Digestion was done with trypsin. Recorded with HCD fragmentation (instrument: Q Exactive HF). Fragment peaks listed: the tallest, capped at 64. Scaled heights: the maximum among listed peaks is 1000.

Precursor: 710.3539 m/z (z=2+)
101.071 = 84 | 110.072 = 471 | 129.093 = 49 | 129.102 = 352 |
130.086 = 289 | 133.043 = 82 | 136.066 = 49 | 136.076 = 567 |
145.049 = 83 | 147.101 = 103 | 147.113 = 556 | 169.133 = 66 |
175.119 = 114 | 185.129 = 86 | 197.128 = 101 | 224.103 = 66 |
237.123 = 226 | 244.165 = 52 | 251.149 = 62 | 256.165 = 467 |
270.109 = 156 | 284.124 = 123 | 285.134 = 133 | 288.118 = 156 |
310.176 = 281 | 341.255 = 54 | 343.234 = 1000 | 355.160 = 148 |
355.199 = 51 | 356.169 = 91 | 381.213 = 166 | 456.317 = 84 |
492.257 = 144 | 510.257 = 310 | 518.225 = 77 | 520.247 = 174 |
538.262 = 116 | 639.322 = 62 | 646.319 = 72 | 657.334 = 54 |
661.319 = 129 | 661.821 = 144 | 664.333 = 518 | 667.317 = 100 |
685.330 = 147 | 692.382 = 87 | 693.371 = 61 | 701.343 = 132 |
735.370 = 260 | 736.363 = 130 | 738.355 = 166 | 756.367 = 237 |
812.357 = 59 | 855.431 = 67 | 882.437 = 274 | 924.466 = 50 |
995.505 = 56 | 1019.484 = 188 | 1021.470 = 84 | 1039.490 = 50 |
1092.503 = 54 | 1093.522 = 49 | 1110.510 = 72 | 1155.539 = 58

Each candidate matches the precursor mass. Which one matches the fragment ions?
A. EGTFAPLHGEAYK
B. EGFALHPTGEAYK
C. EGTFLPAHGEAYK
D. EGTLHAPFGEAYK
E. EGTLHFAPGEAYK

E, sequence EGTLHFAPGEAYK.

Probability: 99%
Peak assignments: 110.072 H immonium, 129.102 y(1)-H2O+, 130.086 y(1)-NH3+, 136.076 Y immonium, 147.113 y(1)+, 251.149 internal LH, 270.109 b(3)-H2O+, 284.124 internal PGE, 285.134 internal HF, 288.118 b(3)+, 310.176 y(2)+, 355.160 internal APGE, 356.169 internal HFA, 381.213 y(3)+, 510.257 y(4)+, 518.225 internal PGEAY, 520.247 b(10)++, 538.262 b(5)+, 646.319 y(6)-H2O+, 657.334 a(6)+, 664.333 y(6)+, 667.317 b(6)-H2O+, 685.330 b(6)+, 701.343 parent-H2O++, 735.370 y(7)+, 738.355 b(7)-H2O+, 756.367 b(7)+, 882.437 y(8)+, 1019.484 y(9)+, 1021.470 b(10)-H2O+, 1039.490 b(10)+, 1092.503 b(11)-H2O+, 1110.510 b(11)+